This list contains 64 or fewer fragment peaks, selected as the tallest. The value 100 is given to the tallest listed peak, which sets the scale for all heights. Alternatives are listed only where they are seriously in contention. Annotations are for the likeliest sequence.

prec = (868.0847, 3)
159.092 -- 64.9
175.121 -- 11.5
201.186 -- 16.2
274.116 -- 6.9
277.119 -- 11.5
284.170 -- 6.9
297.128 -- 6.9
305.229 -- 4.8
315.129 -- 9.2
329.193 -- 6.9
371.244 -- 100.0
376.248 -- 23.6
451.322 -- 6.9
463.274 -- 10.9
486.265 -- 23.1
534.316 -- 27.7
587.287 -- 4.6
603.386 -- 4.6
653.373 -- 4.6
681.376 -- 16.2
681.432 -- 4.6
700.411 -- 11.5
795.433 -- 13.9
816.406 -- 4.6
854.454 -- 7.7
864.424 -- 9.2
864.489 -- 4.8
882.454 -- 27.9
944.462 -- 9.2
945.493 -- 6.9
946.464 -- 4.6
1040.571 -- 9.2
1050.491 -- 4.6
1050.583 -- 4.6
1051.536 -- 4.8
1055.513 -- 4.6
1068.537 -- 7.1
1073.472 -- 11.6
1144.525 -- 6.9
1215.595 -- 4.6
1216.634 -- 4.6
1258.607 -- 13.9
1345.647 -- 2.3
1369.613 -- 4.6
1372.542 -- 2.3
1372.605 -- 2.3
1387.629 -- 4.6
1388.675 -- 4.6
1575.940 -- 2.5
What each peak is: y3 371.244, immonium W 159.092, b6 882.454, b3 534.316, b1 376.248, y4 486.265, b4 681.376, y11 1258.607, b5 795.433, y1 175.121, int FE 277.119, y6 700.411, b2 463.274, y8 944.462, int ENA 315.129, b7 1068.537, int SW 274.116, y9-H2O 1055.513, b8 1215.595, y12-H2O 1369.613, y12 1387.629
Ranked matches:
  (+304.21)-ASAFNSWFENAEEDLTDPVR, probability 99%
Formula: C108[13C]7H168N29[15N]O39 | Bond coverage: 14 of 19 | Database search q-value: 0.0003 | Source protein: Spectrin alpha chain, non-erythrocytic 1 (SPTAN1, Q13813) | Location: 2100-2119

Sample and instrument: The biological source of the sample is Homo sapiens. Conditions of this sample: strain: Calu-3; material: cells. The protein sample was treated with trypsin for digestion. Mass spectrometer used: TripleTOF 5600.